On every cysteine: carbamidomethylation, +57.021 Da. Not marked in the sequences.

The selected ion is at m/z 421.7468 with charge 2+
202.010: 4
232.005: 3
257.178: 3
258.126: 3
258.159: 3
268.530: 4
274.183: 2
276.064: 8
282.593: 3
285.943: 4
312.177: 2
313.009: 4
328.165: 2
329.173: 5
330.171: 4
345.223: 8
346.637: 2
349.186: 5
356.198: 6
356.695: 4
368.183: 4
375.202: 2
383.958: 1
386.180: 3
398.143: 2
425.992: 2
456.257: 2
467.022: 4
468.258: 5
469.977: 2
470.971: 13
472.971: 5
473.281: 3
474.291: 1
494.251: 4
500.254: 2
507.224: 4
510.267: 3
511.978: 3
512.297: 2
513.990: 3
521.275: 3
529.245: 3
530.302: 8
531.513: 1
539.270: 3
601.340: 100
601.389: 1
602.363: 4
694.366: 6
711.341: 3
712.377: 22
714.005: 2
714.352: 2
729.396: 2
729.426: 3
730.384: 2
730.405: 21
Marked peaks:
274.18	y2
345.22	y3
473.28	y4
530.30	y5
601.34	y6
729.40	y7
456.26	y4-NH3
712.38	y7-NH3
Candidate sequences: {"IQAGQAVR": "very strong"}
Modifications: none
Chemical formula: C35H63N13O11
Monoisotopic mass: 841.4770 Da
Precursor mass error: +2.4 ppm
Intensity explained: 44%
Cleavages seen: 6 of 7
Protein match: Pseudouridine synthase (BruAb1_1005, Q57DC9)
Residues: 56-63
Organism: Brucella abortus
Measured neutral mass: 841.479 Da
Residues the ladder does not order: V7-R8

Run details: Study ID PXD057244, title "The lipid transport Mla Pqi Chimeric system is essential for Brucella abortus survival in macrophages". Species sampled: Brucella abortus. Sample details: material: cell lysate; extract: Strep-tag affinity pull-down of MpcA (MagStrep XT beads). Digest: trypsin. Tandem mass spectra were obtained on timsTOF Pro.